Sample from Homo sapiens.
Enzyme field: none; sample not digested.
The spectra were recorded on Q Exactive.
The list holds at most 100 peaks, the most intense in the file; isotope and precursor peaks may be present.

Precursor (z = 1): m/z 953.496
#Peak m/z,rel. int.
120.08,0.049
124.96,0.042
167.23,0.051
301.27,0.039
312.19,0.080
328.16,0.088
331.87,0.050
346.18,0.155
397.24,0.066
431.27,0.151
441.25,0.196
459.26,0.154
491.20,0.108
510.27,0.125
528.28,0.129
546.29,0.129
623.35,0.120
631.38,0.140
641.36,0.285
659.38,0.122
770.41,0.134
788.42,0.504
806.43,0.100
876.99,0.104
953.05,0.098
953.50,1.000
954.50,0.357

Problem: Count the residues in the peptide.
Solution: 8 residues.

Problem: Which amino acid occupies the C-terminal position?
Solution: Residue: phenylalanine (F).

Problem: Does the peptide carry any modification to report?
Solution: No, none to report.

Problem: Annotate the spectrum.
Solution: 120.08 imm(F); 312.19 internal PTI; 346.18 b(3); 431.27 a(4); 441.25 b(4)-H2O; 459.26 b(4); 528.28 b(5)-H2O; 546.29 b(5); 631.38 a(6); 641.36 internal PTISLE; 659.38 b(6); 770.41 b(7)-H2O; 788.42 b(7); 806.43 y(7); 953.50 precursor; 954.50 precursor 13C

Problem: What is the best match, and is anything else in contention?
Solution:
- FPTISLEF (prob. 99%)

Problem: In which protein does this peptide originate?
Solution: Squalene synthase (FDFT1, P37268), residues 125 to 132.

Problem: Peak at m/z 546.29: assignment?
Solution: m/z 546.29 corresponds to b(5), i.e. the first 5 residues (FPTIS), charge 1+.

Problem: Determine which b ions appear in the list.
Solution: b3, b4, b5, b6 and b7.

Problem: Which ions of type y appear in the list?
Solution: y7.